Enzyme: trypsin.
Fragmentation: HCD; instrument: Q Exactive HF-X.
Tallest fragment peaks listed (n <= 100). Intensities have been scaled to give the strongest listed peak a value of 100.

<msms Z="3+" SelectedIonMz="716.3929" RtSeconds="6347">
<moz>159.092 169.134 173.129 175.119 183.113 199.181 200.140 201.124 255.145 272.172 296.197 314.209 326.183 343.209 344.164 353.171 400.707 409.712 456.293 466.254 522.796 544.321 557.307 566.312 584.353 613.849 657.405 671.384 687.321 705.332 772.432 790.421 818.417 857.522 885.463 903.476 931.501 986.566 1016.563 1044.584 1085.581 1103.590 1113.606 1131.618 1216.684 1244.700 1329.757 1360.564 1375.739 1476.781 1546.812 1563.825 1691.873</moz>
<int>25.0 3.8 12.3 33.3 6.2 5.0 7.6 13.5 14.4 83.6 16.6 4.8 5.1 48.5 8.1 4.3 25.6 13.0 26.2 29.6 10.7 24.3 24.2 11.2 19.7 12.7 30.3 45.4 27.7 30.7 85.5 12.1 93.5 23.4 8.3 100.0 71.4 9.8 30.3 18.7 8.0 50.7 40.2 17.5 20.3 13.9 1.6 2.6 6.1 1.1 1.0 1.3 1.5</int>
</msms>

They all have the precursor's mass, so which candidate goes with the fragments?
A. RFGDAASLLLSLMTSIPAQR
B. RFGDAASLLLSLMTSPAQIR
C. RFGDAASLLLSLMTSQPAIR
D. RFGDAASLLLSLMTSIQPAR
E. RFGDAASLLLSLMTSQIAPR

The peptide is RFGDAASLLLSLMTSQIAPR (E). Counting the matched b and y ions gives 23 for A, 23 for B, 25 for C, 24 for D and 27 for E.

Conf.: 99%
Peak identities:
mz,ion
903.476,y8
818.417,b8
772.432,y7
272.172,y2
931.501,b9
1103.590,y10
343.209,y3
671.384,y6
1113.606,b11-18
175.119,y1
705.332,b7
1016.563,y9
466.254,b9^2+
687.321,b7-18
456.293,y4
400.707,b8-18^2+
557.307,b11-18^2+
1216.684,y11
584.353,y5
1044.584,b10
1131.618,b11
296.197,int SLL-18
255.145,y2-17
1244.700,b12
201.124,int SL
409.712,b8^2+
613.849,b12-18^2+
173.129,int SL-28
790.421,a8
566.312,b11^2+
522.796,b10^2+
885.463,y8-18
344.164,b7-18^2+
1085.581,y10-18
183.113,int SL-18
1375.739,b13
326.183,y3-17
314.209,int SLL
353.171,b7^2+
1329.757,y12
1691.873,b16
1563.825,b15
1476.781,b14